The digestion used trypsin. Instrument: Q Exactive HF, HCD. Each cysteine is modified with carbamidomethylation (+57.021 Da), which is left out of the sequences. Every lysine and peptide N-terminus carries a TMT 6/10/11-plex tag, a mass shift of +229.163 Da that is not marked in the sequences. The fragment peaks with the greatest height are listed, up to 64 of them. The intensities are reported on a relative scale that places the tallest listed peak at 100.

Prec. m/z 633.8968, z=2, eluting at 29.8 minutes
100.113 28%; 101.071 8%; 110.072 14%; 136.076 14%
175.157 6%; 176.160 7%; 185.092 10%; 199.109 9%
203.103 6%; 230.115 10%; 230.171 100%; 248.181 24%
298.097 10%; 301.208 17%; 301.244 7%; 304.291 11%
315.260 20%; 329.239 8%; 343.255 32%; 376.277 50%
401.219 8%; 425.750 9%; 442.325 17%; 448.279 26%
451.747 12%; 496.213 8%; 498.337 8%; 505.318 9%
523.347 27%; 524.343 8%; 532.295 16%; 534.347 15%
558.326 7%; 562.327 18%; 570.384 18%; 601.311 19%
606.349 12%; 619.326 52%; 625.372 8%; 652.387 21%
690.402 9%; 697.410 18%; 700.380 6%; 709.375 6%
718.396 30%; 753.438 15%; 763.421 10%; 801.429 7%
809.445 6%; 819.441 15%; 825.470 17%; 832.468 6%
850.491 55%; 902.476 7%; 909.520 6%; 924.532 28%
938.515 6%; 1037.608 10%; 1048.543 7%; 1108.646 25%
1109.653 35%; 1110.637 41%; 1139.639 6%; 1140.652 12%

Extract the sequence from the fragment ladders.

Neutral mass 1265.779 Da (precursor m/z 633.8968, 2+).

y series read C-terminus first; origin at water plus a proton (19.018):
y1 376.277: +357.259 = K(+229.16)
y3 534.347: +158.070 = tentatively A + S, or G + T, order unknown
y4 697.410: +163.063 = Y
y5 825.470: +128.060 = Q
y6 924.532: +99.062 = V
Final y -> MH+: 342.25 = L/I with the terminal +229.16

With a proton (1.007) as the starting point, the b ladder from the N-terminus reads:
b1 343.255: +342.248 = L/I with the terminal +229.16
b2 442.325: +99.070 = V
b3 570.384: +128.059 = Q

Result: LVQY[gap 158.070]K, incomplete where a mass is shown. Each L may be isoleucine.

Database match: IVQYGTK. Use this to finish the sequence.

- GT: calculated 158.069, observed 158.070
Total: 1265.775 Da calculated, 1265.779 Da from the precursor.

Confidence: very strong
Fragment ions:
230.171 intact tag
376.277 y1
343.255 b1
924.532 y6
315.260 a1
697.410 y4
570.384 b3
825.470 y5
442.325 b2
534.347 y3
136.076 imm Y
101.071 imm Q